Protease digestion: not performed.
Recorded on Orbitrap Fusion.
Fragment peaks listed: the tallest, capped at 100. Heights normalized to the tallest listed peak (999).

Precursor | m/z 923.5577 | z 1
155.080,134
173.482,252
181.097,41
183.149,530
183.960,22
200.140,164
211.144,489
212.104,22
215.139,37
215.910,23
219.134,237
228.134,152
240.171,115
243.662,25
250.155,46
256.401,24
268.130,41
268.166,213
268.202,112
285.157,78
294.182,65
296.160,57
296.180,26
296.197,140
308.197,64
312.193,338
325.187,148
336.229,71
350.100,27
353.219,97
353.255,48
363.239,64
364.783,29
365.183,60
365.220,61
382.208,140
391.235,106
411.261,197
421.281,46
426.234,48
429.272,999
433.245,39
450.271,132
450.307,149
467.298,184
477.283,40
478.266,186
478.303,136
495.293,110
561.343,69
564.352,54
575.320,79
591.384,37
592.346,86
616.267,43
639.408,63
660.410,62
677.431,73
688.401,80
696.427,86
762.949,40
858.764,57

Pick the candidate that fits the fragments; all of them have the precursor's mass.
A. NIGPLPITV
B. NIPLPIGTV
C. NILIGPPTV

A, NIGPLPITV. Number of matched b and y ions: 9 for A, 4 for B and 3 for C.

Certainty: 0.99
What each peak is: 429.272 = y4, 312.193 = int PIT, 219.134 = y2, 268.166 = int IGP, 411.261 = y4-H2O, 478.266 = b5-NH3, 467.298 = a5, 200.140 = a2, 228.134 = b2, 382.208 = b4, 495.293 = b5, 592.346 = b6, 696.427 = y7, 688.401 = b7-NH3, 575.320 = b6-NH3, 285.157 = b3, 294.182 = int PIT-H2O, 308.197 = int PLP, 639.408 = y6, 365.220 = int GPLP, 365.183 = b4-NH3, 564.352 = a6, 421.281 = int PLPI, 477.283 = b5-H2O